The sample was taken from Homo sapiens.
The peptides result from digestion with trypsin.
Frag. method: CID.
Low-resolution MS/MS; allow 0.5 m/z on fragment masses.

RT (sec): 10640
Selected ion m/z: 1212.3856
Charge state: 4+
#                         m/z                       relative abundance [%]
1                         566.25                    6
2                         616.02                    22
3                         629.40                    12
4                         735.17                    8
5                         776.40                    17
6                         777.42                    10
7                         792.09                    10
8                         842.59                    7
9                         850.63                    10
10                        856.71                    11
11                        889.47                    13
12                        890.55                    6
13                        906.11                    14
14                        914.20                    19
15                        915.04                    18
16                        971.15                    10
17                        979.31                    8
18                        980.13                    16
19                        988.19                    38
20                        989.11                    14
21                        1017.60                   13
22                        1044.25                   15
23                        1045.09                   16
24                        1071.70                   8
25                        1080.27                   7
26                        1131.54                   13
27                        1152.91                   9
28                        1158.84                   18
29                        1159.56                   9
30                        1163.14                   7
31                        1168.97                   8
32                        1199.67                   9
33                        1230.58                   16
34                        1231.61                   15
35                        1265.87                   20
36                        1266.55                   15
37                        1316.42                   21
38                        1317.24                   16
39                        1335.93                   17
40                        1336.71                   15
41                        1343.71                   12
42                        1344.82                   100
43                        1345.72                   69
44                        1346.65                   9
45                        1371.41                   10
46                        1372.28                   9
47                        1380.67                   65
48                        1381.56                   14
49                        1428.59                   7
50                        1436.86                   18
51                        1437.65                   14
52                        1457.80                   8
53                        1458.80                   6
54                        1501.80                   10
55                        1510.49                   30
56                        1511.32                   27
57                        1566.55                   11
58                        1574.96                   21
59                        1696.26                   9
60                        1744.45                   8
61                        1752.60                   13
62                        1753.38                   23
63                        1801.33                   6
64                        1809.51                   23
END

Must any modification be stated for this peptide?
Yes; a TMT 6/10/11-plex tag on the N-terminus.

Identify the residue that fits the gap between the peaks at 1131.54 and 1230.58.
The gap is 99.04, which matches valine (V), residue mass 99.07.

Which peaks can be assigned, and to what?
y12++: 735.17
y13++ +N: 792.09
y14++ +E: 856.71
y15++ +D: 914.20
y19++: 1158.84
y21++ +VD: 1265.87
y22++ +T: 1316.42
y23++ +G: 1344.82
y25++ +LA: 1436.86
y26++ +F: 1510.49
y30++: 1752.60
y30+++: 1168.97
b4: 629.40
b5 +F: 776.40
b6 +L: 889.47
b7 +Q: 1017.60
b8 +N: 1131.54
b8++: 566.25
b9 +V: 1230.58
b10 +L: 1343.71
b11 +N: 1457.80
b15++: 988.19
b17++ +LA: 1080.27
b21++: 1266.55
b20-H2O++: 1199.67
b23++ or y24++: 1380.67
b5 13C: 777.42
b6 13C: 890.55
b9 13C: 1231.61
b11 13C: 1458.80

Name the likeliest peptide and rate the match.
[TMT6plex]-TNIAFLQNVLNNQQFLAGTVDTQFIDENPELFQLRPAQNR (0.99)

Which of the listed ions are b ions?
b4, b5, b6, b7, b8, b9, b10, b11, b15, b17 and b21.